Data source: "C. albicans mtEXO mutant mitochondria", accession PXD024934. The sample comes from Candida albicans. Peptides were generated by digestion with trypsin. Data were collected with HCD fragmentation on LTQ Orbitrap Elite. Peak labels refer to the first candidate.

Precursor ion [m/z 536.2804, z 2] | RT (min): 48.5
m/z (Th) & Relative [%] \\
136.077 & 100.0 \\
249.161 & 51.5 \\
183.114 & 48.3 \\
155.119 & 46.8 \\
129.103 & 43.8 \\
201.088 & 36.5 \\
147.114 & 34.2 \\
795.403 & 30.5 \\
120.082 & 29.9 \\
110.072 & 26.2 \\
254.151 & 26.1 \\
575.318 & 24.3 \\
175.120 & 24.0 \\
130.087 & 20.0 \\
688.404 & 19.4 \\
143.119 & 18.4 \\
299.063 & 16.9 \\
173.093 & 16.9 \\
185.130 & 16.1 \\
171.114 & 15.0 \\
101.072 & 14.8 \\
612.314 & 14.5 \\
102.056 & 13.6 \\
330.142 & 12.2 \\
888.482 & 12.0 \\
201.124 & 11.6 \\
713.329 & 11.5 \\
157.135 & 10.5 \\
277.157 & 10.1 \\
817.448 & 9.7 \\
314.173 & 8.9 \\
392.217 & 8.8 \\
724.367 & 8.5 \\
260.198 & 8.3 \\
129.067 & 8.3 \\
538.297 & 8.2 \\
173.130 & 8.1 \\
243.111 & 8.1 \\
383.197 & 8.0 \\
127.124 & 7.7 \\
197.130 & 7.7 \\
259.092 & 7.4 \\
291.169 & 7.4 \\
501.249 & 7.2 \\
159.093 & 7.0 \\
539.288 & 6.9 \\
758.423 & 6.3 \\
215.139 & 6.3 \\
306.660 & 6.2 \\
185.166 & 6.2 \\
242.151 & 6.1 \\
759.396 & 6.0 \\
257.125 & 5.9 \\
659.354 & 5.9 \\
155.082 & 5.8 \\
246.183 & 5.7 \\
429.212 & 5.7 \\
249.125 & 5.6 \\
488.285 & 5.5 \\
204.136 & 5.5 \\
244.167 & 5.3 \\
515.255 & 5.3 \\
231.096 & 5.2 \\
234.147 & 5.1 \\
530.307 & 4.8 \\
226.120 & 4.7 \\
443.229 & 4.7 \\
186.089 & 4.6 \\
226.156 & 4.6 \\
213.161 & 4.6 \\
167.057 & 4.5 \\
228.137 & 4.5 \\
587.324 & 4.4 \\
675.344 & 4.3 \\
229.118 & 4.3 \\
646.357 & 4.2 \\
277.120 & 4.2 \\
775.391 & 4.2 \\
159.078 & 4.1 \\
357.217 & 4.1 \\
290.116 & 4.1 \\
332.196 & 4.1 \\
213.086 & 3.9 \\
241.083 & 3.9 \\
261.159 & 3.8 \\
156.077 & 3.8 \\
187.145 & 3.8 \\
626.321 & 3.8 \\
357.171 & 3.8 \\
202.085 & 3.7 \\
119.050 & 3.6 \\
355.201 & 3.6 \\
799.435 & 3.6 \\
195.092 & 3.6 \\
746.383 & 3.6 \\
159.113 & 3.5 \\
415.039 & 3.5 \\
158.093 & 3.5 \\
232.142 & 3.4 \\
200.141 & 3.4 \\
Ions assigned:
136.077  imm(Y)
249.161  a2
129.103  y1-18
147.114  y1
795.403  y8
120.082  imm(F)
130.087  y1-17
101.072  imm(Q)
277.157  b2
392.217  y4
724.367  y7
291.169  y3
539.288  y5
242.151  IAG internal
257.125  AGQ internal
234.147  y2
First choice: YIAGQFTGSK - fairly high
Mods: none | Chemical formula: C49H74N12O15 | Monoisotopic mass: 1070.5397 Da | Precursor mass error: +6.1 ppm | Share of listed intensity explained: 34% | Bond coverage: 7 of 9 | Organism: Candida albicans | Specificity: one end was not made by the enzyme | Stretches of unproven order: Y1-I2, G4-Q5